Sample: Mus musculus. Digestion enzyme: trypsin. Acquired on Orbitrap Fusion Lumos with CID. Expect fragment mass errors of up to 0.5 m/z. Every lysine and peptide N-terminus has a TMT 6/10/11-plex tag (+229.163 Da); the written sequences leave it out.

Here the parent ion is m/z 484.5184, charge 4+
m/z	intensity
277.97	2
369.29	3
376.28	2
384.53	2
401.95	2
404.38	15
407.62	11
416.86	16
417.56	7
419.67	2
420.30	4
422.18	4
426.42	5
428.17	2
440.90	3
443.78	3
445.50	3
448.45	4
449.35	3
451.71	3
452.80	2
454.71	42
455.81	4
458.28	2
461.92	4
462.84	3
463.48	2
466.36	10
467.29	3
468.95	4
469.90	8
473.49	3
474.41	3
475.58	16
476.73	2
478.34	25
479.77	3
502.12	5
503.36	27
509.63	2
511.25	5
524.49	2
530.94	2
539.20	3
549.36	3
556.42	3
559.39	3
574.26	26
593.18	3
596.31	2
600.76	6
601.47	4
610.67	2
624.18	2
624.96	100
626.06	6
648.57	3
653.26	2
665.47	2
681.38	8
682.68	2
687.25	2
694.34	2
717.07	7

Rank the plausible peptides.
AFTWGRYHLAVTQR [99%]

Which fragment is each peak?
* 404.38 = y3
* 448.45 = b2
* 454.71 = b9+++
* 503.36 = y4
* 549.36 = b3
* 574.26 = y5
* 624.96 = b8++
* 681.38 = b9++

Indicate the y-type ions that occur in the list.
y3, y4 and y5.

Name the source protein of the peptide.
Amine oxidase [copper-containing] 3 (Aoc3, O70423), residues 624 to 637.